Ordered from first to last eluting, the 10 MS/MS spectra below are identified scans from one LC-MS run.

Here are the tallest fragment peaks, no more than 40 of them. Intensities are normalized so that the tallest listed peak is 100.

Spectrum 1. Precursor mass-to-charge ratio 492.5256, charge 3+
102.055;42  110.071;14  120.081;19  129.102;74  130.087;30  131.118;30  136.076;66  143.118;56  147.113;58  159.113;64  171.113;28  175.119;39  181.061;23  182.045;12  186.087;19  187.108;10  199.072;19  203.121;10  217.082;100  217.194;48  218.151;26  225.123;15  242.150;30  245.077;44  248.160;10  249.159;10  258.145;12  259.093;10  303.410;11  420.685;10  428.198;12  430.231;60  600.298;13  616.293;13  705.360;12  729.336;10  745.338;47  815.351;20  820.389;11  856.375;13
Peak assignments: 147.11 (y1), 600.30 (y5), 729.34 (y6), 245.08 (b2), 129.10 (y1-H2O), 130.09 (y1-NH3), 258.15 (y2-NH3), 420.69 (y7-H2O^2), 217.08 (a2), 102.06 (imm. E), 110.07 (imm. H)
Proposed peptide: DEDEEEEGHMQK
Confidence: 90%
Mods: none | Chemical formula: C57H86N16O28S | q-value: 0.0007

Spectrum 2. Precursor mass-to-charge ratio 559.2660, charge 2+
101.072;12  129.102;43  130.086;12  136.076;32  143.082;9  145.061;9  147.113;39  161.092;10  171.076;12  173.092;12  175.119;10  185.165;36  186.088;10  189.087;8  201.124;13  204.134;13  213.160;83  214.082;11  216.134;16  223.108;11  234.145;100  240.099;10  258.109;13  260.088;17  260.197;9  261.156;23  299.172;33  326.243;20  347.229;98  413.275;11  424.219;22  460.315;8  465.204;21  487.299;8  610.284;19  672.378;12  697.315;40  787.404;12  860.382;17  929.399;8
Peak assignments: 175.12 (y1), 487.30 (y5), 672.38 (y7), 787.40 (y8), 145.06 (b2), 260.09 (b3), 101.07 (imm. Q)
Proposed peptide: SGDADGQLAGAR
Confidence: 90%
Mods: none | Chemical formula: C43H72N16O19 | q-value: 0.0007

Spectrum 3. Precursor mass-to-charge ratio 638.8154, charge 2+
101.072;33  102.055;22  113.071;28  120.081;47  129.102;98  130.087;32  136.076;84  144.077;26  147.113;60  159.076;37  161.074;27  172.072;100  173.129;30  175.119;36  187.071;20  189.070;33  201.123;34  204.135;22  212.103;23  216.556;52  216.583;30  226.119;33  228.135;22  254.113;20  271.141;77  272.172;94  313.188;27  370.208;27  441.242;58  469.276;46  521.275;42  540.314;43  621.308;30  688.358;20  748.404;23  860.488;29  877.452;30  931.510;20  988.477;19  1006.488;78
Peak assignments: 147.11 (y1), 521.28 (y4), 748.40 (y6), 877.45 (y7), 1006.49 (y8), 172.07 (b2), 271.14 (b3), 129.10 (y1-H2O), 130.09 (y1-NH3), 988.48 (y8-H2O), 254.11 (b3-NH3), 144.08 (a2), 102.06 (imm. E)
Proposed peptide: NGVEENIC(+57.02)TLK
Confidence: 99%
Mods: carbamidomethylation on C8 | Chemical formula: C52H89N15O20S | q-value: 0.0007

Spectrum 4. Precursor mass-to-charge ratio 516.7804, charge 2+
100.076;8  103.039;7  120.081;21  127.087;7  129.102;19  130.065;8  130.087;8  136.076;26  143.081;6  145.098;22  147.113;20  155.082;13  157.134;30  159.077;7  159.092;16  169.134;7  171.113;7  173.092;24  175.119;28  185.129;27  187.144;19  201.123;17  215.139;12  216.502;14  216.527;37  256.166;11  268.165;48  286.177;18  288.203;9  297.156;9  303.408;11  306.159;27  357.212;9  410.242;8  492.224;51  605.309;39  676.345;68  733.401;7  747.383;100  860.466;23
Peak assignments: 175.12 (y1), 288.20 (y2), 676.35 (y6), 747.38 (y7), 860.47 (y8), 173.09 (b2), 286.18 (b3), 357.21 (b4), 155.08 (b2-H2O), 268.17 (b3-H2O), 145.10 (a2), 157.13 (internal AI-CO), 185.13 (internal AI), 256.17 (internal AIA)
Proposed peptide: TAIAEGMALR
Confidence: 98%
Mods: none | Chemical formula: C43H77N13O14S | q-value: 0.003

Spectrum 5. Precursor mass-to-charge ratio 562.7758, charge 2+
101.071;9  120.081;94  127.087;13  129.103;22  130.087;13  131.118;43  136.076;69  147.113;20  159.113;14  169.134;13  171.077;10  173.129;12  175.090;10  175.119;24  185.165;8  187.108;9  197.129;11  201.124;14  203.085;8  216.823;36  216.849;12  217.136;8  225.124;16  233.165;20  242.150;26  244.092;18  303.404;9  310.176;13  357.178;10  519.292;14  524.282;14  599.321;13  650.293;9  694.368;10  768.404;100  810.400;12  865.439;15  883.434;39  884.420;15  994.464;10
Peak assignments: 147.11 (y1), 310.18 (y2), 599.32 (y5), 129.10 (y1-H2O), 130.09 (y1-NH3), 650.29 (b6-H2O), 101.07 (a1), 120.08 (imm. F), 136.08 (imm. Y)
Proposed peptide: QSFYAAFYK
Confidence: 90%
Mods: none | Chemical formula: C56H73N11O14 | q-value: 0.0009

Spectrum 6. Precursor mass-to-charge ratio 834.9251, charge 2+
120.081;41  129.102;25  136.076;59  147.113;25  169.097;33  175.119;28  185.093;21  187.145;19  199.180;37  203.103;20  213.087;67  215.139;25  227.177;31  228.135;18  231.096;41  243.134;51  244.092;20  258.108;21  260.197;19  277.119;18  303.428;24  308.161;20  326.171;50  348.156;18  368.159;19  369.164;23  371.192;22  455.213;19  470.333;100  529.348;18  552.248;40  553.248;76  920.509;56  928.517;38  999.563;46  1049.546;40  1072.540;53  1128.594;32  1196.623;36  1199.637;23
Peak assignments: 147.11 (y1), 260.20 (y2), 470.33 (y4), 920.51 (y8), 1049.55 (y9), 1196.62 (y10), 231.10 (b2), 129.10 (y1-H2O), 213.09 (b2-H2O), 326.17 (b3-H2O), 455.21 (b4-H2O), 203.10 (a2), 187.15 (internal TI-CO), 199.18 (internal LL-CO), 215.14 (internal TI), 227.18 (internal LL), 243.13 (internal IE), 277.12 (internal EF), 120.08 (imm. F), 136.08 (imm. Y)
Proposed peptide: ETIEFEGETYPLLK
Confidence: 99%
Mods: none | Chemical formula: C77H117N15O26 | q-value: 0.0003

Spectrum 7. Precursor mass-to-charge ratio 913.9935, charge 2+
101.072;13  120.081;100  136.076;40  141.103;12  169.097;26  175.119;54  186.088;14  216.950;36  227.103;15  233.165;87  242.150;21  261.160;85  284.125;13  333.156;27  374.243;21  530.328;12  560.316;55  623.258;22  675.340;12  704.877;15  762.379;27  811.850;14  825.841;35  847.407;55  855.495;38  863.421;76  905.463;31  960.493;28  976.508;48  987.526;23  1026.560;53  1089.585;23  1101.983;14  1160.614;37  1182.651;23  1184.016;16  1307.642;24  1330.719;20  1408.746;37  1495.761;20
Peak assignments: 175.12 (y1), 847.41 (y8), 960.49 (y9), 1160.61 (y11), 1330.72 (y13), 169.10 (b2), 141.10 (a2), 242.15 (internal AGI), 120.08 (imm. F)
Proposed peptide: APIGSAGISILPFGNGAER
Confidence: 90%
Mods: none | Chemical formula: C81H131N23O25 | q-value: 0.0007

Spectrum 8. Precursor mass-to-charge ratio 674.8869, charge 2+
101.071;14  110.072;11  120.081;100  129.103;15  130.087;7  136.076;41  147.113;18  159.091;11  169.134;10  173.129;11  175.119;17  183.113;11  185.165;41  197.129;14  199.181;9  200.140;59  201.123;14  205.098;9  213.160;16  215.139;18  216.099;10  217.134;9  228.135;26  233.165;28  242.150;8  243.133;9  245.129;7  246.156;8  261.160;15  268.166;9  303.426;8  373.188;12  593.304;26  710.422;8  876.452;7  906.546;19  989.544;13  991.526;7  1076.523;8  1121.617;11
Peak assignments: 147.11 (y1), 710.42 (y6), 906.55 (y8), 228.14 (b2), 129.10 (y1-H2O), 130.09 (y1-NH3), 200.14 (a2), 120.08 (imm. F)
Proposed peptide: NITNPVGVFLFK
Confidence: 90%
Mods: none | Chemical formula: C65H101N15O16 | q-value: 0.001

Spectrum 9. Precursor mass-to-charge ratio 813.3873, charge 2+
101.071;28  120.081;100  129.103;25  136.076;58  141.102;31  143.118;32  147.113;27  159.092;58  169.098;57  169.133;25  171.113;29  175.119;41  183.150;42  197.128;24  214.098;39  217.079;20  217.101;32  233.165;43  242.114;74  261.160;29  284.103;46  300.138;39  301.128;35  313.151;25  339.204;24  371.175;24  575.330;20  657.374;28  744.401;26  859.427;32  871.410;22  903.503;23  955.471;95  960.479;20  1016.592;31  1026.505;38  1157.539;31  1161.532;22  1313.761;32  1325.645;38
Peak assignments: 175.12 (y1), 955.47 (y7), 1026.51 (y8), 1157.54 (y9), 1325.65 (y11), 301.13 (b2), 284.10 (b2-NH3), 300.14 (internal PAM), 371.18 (internal PAMA), 120.08 (imm. F), 136.08 (imm. Y), 159.09 (imm. W)
Proposed peptide: WNPAMAPYIFMER
Confidence: 90%
Mods: none | Chemical formula: C76H108N18O18S2 | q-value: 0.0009

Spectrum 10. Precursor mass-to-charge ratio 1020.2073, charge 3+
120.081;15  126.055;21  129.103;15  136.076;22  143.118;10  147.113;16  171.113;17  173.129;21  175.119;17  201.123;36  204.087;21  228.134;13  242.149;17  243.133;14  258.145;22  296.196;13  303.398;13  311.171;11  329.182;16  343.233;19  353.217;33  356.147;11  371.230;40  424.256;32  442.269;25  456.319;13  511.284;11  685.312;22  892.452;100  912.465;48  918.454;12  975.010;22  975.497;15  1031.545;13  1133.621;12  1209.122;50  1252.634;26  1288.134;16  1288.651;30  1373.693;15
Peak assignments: 175.12 (y1), 892.45 (y7), 1133.62 (y9), 918.45 (y16^2), 975.01 (y17^2), 1031.55 (y18^2), 1209.12 (y21^2), 1252.63 (y22^2), 1288.13 (y23^2), 201.12 (b2), 371.23 (b4), 296.20 (b3-H2O), 353.22 (b4-H2O), 173.13 (a2), 343.23 (a4), 143.12 (internal IG-CO), 171.11 (internal IG), 228.13 (internal IN), 242.15 (internal GLA), 243.13 (internal EI), 258.15 (internal SIG), 311.17 (internal TIN-H2O), 329.18 (internal TIN), 356.15 (internal PEE), 136.08 (imm. Y)
Proposed peptide: ISIGLASPEEILENSSGEVLKPETINYR
Confidence: 90%
Mods: none | Chemical formula: C134H220N34O47 | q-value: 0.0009

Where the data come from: The proteins underwent trypsin digestion. Precursors were fragmented using HCD.